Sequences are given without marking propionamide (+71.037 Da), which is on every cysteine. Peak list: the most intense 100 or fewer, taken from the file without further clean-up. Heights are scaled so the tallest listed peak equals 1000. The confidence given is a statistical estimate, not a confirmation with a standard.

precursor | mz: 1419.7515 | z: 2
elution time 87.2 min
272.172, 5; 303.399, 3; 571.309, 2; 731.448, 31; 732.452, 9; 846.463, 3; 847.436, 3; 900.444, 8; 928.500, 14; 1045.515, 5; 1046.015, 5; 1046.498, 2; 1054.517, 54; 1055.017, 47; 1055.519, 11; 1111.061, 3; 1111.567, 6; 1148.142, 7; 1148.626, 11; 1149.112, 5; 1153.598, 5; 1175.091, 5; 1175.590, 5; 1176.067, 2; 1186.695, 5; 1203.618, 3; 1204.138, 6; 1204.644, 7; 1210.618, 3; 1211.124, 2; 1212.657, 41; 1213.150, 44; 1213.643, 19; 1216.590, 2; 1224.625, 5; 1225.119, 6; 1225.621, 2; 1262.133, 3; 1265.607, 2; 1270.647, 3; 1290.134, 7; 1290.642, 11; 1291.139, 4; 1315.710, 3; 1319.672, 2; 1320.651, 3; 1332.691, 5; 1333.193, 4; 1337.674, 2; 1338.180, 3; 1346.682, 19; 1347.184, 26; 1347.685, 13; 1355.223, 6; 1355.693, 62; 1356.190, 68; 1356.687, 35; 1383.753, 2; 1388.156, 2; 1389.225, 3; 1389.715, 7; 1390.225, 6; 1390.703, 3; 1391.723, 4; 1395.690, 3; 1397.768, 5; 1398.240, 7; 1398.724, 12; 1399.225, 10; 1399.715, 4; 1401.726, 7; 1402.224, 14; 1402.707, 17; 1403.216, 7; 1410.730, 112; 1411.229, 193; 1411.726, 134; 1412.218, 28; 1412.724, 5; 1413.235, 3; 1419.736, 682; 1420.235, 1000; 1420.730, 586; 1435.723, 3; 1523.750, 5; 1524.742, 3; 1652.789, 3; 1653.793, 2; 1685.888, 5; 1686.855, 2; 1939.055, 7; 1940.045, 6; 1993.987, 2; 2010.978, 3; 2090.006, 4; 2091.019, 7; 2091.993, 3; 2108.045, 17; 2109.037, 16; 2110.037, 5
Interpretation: EVADEVTRPRPSGEEVLQDIQVMLK, 90%
Modifications: none; Molecular formula: C121H204N34O42S; Monoisotopic mass: 2837.4593 Da; Error: +10.3 ppm; Bonds covered: 15 of 24; Organism: Homo sapiens; Measured neutral mass: 2837.488 Da; Residues the ladder does not order: V2-D4, V6-R8, P9-R10, P11-S12, G13-E14, V16-Q18
Assignments: y6 at 731.448; y6 isotope at 732.452; y7 at 846.463; b8 at 900.444; b19-H2O^2+ at 1045.515; b19-H2O^2+ isotope at 1046.015; b19^2+ at 1054.517; b19^2+ isotope at 1055.017; b19^2+ 2nd isotope at 1055.519; b20^2+ at 1111.061; b20^2+ isotope at 1111.567; y20^2+ at 1148.142; b10 at 1153.598; b21^2+ at 1175.091; b21^2+ isotope at 1175.590; y10 at 1186.695; y21-NH3^2+ at 1204.138; y21-NH3^2+ isotope at 1204.644; y21^2+ at 1212.657; y21^2+ isotope at 1213.150; y21^2+ 2nd isotope at 1213.643; b22^2+ at 1224.625; b22^2+ isotope at 1225.119; b22^2+ 2nd isotope at 1225.621; b23^2+ at 1290.134; b23^2+ isotope at 1290.642; b23^2+ 2nd isotope at 1291.139; y11 at 1315.710; b12-H2O at 1319.672; b12-NH3 at 1320.651; b12 at 1337.674; b24^2+ at 1346.682; b24^2+ isotope at 1347.184; b24^2+ 2nd isotope at 1347.685; y24^2+ at 1355.223; p-H2O^2+ at 1410.730; p-H2O^2+ isotope at 1411.229; p-H2O^2+ 2nd isotope at 1411.726; p-H2O^2+ 3rd isotope at 1412.218; p^2+ at 1419.736; p^2+ isotope at 1420.235; p^2+ 2nd isotope at 1420.730; b14 at 1523.750; b14 isotope at 1524.742; b15 at 1652.789; b15 isotope at 1653.793; y15 at 1685.888; y17 at 1939.055; y17 isotope at 1940.045; b19-H2O at 2090.006; b19-NH3 at 2091.019; b19 at 2108.045; b19 isotope at 2109.037; b19 2nd isotope at 2110.037

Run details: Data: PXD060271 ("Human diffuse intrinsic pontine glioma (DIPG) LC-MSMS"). In terms of species, the sample is from Homo sapiens. Protease used: trypsin. Setup: Q Exactive HF, HCD.